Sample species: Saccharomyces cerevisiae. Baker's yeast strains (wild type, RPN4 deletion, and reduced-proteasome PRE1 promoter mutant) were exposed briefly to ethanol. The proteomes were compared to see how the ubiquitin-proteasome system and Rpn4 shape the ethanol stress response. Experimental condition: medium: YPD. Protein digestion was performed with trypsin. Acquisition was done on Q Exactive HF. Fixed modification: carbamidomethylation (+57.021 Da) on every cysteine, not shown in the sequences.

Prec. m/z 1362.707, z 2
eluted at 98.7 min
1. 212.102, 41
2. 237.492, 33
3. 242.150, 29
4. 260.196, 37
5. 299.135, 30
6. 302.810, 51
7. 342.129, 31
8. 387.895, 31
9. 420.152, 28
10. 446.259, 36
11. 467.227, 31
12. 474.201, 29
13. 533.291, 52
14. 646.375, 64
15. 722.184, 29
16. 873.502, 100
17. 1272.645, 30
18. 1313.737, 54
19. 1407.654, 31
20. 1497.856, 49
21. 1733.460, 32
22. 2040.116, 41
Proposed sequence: SPNSSVNPDETVALGAAIQGGILSGEIK [0.90]
Modifications: none
Molecular formula: C116H194N32O43
Monoisotopic mass: 2723.3978 Da
Share of listed intensity explained: 59%
Backbone bonds with an ion: 8 of 27
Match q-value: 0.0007
Protein: Iron-sulfur cluster biogenesis chaperone, mitochondrial (SSQ1, Q05931)
Protein positions: 396-423
Species: Saccharomyces cerevisiae
Fragment annotation:
1. 212.102, 41 "int(PN)"
2. 237.492, 33 "?"
3. 242.150, 29 "int(IQ)"
4. 260.196, 37 "y2"
5. 299.135, 30 "b3"
6. 302.810, 51 "?"
7. 342.129, 31 "int(PDE)"
8. 387.895, 31 "?"
9. 420.152, 28 "?"
10. 446.259, 36 "y4"
11. 467.227, 31 "?"
12. 474.201, 29 "?"
13. 533.291, 52 "y5"
14. 646.375, 64 "y6"
15. 722.184, 29 "?"
16. 873.502, 100 "y9"
17. 1272.645, 30 "?"
18. 1313.737, 54 "y14"
19. 1407.654, 31 "?"
20. 1497.856, 49 "y16"
21. 1733.460, 32 "?"
22. 2040.116, 41 "?"